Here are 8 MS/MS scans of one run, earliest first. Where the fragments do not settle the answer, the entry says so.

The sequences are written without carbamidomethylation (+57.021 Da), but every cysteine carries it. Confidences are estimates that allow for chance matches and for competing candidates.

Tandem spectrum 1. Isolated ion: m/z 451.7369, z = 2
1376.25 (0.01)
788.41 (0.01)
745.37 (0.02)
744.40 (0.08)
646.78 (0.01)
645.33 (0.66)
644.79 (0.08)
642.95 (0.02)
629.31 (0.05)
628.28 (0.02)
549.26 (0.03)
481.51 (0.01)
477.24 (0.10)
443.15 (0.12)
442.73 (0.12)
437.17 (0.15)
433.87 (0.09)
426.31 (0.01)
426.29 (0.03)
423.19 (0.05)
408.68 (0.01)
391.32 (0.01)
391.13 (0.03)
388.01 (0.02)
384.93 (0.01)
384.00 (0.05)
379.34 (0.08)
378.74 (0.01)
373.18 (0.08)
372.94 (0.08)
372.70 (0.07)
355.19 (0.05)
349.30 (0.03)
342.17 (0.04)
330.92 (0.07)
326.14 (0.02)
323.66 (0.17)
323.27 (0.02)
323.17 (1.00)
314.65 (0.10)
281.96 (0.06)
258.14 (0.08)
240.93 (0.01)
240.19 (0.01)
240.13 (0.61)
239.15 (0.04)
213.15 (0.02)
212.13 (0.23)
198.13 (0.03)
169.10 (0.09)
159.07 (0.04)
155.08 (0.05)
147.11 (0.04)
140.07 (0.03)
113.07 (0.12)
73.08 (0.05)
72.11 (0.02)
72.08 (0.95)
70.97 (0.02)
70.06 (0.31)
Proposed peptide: GTVPANSTR (toss-up)
Annotated peaks: 70.06: imm P; 72.08: imm V; 159.07: b2; 169.10: PA internal; 240.13: b3-H2O; 258.14: b3; 314.65: y6-NH3(2+); 323.17: y6(2+); 372.70: y7(2+); 442.73: precursor-H2O(2+); 477.24: y4; 645.33: y6; 744.40: y7

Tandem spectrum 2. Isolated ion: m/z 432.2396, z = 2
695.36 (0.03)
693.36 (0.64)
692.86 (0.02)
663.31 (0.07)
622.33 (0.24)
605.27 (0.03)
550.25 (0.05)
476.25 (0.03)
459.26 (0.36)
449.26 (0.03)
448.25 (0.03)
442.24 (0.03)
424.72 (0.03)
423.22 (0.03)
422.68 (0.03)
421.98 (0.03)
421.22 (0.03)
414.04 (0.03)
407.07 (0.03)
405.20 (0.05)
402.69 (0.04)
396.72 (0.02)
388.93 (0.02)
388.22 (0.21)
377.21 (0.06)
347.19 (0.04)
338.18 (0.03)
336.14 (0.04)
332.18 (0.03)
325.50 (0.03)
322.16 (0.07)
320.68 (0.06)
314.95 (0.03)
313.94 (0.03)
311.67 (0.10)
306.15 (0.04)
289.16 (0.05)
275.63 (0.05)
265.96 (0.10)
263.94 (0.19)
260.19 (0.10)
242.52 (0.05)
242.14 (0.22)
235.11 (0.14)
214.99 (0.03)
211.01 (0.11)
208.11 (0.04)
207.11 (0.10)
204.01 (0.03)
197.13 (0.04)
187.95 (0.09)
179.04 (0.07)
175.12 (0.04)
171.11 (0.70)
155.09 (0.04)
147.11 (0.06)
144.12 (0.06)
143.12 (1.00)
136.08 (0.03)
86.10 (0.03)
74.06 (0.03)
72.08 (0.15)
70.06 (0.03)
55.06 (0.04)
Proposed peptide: AVAYAVNR (near certain)
PTMs: none
Intensity explained: 55%
Protein's organism: Haloferax mediterranei
Annotated peaks: 72.08: imm V; 136.08: imm Y; 143.12: a2; 171.11: b2; 175.12: y1; 289.16: y2; 311.67: y5(2+); 347.19: y6(2+); 396.72: y7(2+); 442.24: y4-NH3; 459.26: y4; 476.25: b5; 622.33: y5; 693.36: y6

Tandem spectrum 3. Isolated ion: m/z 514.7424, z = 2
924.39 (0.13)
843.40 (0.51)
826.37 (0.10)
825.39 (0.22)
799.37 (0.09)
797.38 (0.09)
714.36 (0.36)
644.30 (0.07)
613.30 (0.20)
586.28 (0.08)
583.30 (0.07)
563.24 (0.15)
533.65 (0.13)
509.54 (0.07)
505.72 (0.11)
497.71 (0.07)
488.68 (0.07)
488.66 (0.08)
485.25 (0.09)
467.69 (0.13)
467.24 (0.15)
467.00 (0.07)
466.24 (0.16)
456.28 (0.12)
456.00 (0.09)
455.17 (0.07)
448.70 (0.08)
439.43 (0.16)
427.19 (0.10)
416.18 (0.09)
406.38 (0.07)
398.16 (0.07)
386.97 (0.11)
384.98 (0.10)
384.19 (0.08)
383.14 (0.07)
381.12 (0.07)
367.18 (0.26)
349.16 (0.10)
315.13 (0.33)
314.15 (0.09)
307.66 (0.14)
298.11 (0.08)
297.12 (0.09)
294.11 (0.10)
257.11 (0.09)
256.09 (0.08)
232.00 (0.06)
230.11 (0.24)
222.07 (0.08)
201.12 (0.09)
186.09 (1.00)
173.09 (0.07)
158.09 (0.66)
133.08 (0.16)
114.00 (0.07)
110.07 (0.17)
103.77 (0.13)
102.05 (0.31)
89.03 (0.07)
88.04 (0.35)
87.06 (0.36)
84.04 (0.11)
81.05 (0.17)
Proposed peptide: NAETFVHPN (near certain)
PTMs: none
Intensity explained: 56%
Protein's organism: Haloferax mediterranei
Annotated peaks: 87.06: a1; 102.05: imm E; 110.07: imm H; 158.09: a2; 186.09: b2; 230.11: y2; 297.12: b3-H2O; 298.11: b3-NH3; 315.13: b3; 349.16: y3-H2O; 367.18: y3; 416.18: b4; 466.24: y4; 563.24: b5; 613.30: y5; 644.30: b6-H2O; 714.36: y6; 799.37: b7; 825.39: y7-H2O; 826.37: y7-NH3; 843.40: y7

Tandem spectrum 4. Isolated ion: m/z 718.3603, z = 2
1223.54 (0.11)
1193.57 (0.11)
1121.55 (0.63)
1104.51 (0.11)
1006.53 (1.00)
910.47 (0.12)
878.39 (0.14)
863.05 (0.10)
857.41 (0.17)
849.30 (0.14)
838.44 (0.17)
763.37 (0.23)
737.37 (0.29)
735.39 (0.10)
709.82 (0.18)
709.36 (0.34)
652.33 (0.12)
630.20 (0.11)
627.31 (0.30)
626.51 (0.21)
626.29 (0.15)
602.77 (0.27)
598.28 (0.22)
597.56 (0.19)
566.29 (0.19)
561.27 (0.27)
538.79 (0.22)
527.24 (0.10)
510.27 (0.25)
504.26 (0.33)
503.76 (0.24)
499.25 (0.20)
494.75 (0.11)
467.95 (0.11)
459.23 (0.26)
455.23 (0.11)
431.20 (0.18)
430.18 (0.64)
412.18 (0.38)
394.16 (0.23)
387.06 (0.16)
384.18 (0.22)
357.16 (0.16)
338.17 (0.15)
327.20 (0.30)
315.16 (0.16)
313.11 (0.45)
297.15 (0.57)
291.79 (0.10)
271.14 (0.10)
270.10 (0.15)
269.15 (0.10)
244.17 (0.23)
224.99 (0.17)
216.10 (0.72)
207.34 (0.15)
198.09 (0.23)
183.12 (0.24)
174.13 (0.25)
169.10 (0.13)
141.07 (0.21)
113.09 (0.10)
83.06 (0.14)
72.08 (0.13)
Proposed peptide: GGTVDPATLNEHPK (near certain)
PTMs: none
Intensity explained: 41%
Protein's organism: Haloferax mediterranei
Annotated peaks: 72.08: imm V; 198.09: b3-H2O; 216.10: b3; 244.17: y2; 297.15: b4-H2O; 315.16: b4; 412.18: b5-H2O; 499.25: a6; 503.76: y9(2+); 510.27: y4; 527.24: b6; 561.27: y10(2+); 598.28: b7; 652.33: y12-H2O(2+); 709.36: precursor-H2O(2+); 838.44: y7; 1006.53: y9; 1121.55: y10

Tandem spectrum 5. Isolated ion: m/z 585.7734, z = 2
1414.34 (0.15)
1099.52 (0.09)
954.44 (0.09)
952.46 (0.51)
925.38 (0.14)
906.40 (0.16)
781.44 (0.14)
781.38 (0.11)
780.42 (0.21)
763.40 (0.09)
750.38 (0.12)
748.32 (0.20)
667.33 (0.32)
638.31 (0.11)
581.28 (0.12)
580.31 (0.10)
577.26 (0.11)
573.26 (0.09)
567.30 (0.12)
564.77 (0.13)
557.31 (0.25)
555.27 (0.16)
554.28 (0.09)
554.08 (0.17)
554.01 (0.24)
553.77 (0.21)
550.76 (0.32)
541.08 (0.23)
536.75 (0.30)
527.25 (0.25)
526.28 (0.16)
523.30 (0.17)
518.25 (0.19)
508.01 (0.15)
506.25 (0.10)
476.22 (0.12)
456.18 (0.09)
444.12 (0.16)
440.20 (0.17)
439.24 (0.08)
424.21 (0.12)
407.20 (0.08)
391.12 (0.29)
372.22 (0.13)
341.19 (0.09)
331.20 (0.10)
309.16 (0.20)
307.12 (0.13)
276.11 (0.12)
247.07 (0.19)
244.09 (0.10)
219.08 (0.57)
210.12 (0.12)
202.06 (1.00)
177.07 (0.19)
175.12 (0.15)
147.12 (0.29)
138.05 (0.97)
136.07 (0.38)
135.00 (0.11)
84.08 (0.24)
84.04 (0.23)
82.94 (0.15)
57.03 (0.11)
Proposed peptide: AM(+15.99)GDLSGVNYK (near certain)
PTMs: oxidation on M2
Intensity explained: 29%
Protein's organism: Haloferax mediterranei
Annotated peaks: 136.07: imm Y; 147.12: y1; 219.08: b2; 391.12: b4; 407.20: y3-NH3; 424.21: y3; 506.25: y4-NH3; 523.30: y4; 527.25: b6-CH4SO; 577.26: precursor-NH3(2+); 580.31: y5; 667.33: y6; 763.40: y7-NH3; 780.42: y7; 952.46: y9; 1099.52: y10

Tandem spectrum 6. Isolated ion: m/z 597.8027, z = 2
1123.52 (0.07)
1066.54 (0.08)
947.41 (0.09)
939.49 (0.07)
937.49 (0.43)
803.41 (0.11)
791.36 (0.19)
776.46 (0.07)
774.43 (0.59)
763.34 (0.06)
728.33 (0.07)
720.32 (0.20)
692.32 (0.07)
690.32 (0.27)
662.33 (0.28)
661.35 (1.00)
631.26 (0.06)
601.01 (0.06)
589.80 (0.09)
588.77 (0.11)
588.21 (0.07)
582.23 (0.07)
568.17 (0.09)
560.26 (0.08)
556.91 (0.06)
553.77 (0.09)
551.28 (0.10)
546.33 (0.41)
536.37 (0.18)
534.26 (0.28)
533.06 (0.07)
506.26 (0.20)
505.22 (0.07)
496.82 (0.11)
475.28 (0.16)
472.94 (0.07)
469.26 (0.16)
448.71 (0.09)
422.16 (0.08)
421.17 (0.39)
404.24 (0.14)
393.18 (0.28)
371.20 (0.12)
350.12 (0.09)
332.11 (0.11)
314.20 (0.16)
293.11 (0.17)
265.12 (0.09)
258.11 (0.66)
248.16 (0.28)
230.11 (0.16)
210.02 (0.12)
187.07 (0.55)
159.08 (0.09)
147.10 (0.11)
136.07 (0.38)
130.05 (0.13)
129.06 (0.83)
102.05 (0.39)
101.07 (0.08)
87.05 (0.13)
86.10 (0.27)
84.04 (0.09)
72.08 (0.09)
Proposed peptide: AGEYLDAAGVTK (near certain)
PTMs: none
Intensity explained: 58%
Protein's organism: Haloferax mediterranei
Annotated peaks: 72.08: imm V; 86.10: imm L/I; 129.06: b2; 136.07: imm Y; 248.16: y2; 258.11: b3; 293.11: EY internal; 393.18: a4; 404.24: y4; 421.17: b4; 469.26: y9(2+); 475.28: y5; 534.26: b5; 546.33: y6; 553.77: y11-NH3(2+); 631.26: b6-H2O; 661.35: y7; 720.32: b7; 774.43: y8; 791.36: b8; 937.49: y9; 1066.54: y10

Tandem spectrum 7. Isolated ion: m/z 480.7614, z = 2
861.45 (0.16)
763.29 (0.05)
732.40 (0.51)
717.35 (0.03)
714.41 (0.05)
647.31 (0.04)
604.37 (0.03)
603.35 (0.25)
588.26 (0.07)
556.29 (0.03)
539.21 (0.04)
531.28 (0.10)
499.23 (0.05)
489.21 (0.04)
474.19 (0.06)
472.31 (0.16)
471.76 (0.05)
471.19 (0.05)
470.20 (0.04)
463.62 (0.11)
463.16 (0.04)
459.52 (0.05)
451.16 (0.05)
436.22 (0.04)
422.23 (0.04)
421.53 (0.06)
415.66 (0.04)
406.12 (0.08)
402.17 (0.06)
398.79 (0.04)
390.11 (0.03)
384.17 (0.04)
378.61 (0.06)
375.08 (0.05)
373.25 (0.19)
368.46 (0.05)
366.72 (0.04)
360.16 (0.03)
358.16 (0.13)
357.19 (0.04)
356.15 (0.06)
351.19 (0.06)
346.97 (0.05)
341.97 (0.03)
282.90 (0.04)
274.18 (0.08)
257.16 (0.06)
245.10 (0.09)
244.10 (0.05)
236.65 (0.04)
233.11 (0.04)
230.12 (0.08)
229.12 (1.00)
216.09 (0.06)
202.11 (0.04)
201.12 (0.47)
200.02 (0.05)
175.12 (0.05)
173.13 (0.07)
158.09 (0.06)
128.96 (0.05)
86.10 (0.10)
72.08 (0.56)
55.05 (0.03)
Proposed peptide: VEEMVVVR (near certain)
PTMs: none
Intensity explained: 62%
Annotated peaks: 72.08: imm V; 158.09: y1-NH3; 175.12: y1; 201.12: a2; 229.12: b2; 257.16: y2-NH3; 274.18: y2; 358.16: b3; 373.25: y3; 422.23: y7-H2O(2+); 471.19: b4-H2O; 471.76: precursor-H2O(2+); 472.31: y4; 588.26: b5; 603.35: y5; 714.41: y6-H2O; 732.40: y6; 861.45: y7

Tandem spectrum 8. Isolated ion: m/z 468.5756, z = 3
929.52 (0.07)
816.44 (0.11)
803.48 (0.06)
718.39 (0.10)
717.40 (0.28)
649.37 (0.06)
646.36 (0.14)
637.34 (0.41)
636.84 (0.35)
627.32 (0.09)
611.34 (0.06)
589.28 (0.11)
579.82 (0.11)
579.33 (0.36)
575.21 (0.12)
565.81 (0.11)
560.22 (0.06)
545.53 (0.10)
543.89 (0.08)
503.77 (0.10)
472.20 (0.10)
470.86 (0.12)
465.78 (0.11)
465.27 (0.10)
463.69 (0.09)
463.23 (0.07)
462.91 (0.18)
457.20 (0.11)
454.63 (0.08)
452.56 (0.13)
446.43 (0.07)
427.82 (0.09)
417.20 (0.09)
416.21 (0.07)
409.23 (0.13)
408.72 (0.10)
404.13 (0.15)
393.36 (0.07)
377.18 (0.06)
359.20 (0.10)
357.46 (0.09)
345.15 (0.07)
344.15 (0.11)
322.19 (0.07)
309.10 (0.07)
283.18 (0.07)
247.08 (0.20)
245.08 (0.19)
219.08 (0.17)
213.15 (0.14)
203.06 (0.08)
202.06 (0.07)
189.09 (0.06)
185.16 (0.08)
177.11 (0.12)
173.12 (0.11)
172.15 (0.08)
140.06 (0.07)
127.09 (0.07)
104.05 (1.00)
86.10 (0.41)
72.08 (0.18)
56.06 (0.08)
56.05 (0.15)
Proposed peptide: MDEVLVADDLRK (near certain)
PTMs: none
Intensity explained: 48%
Protein's organism: Haloferax mediterranei
Annotated peaks: 72.08: imm V; 86.10: imm L/I; 104.05: imm M; 219.08: a2; 245.08: DE internal; 247.08: b2; 359.20: y6(2+); 462.91: precursor-NH3(3+); 465.27: y8(2+); 579.33: y10(2+); 636.84: y11(2+); 637.34: y11(2+) M+1; 646.36: y5; 717.40: y6; 816.44: y7

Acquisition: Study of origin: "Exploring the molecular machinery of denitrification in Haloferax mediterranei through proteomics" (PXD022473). The sample analysed here came from Haloferax mediterranei ATCC 33500. Experimental condition: strain: R-4 (ATCC 33500); material: membrane fraction (detergent micelles); genotype: wild type; treatment: anaerobic with 50 mM nitrate (denitrifying); time: 6 days anaerobic incubation; medium: 20% salt water with 0.5% yeast extract; extract: Triton X-100 solubilised membrane proteins; method: reversed-phase peptide LC, positive ESI QTOF, Auto MS/MS. The protease here was trypsin. Fragmentation was done with CID.